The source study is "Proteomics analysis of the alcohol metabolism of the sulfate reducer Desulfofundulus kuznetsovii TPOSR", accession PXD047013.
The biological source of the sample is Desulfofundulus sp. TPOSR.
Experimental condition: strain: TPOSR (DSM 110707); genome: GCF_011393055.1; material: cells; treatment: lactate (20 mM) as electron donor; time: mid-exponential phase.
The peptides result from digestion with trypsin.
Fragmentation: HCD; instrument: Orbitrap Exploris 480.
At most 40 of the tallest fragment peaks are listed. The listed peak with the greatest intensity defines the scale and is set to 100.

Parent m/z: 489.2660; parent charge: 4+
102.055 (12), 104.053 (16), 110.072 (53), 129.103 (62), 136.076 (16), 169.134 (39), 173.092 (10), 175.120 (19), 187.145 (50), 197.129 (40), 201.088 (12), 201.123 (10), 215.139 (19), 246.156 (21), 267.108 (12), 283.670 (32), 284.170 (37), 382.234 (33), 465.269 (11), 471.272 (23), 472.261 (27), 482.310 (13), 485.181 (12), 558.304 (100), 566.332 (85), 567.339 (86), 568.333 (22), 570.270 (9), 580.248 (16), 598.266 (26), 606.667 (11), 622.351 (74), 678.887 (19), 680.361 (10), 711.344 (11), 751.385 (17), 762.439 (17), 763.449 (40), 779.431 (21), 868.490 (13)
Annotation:
mz,ion
175.120,y1
482.310,y4
465.269,y7^2+
558.304,y9^2+
622.351,y10^2+
678.887,y11^2+
267.108,b2
485.181,b4
598.266,b5
711.344,b6
580.248,b5-18
570.270,a5
102.055,imm. E
104.053,imm. M
110.072,imm. H
136.076,imm. Y
Best match: HEMSLIKGEYQRPPLR
Confidence in the match: near certain, 99%
Could also be: n/a
Mods: none | Error: +4.8 ppm | Matched intensity: 36% | Protein match: Uncharacterized membrane-anchored protein (SAMN02745219_02224, A0A1M6I6V6) | Position in protein: 146-161 | Order taken from the database: H1-E2, M3-S4, G8-E9, Y10-R12, P13-L15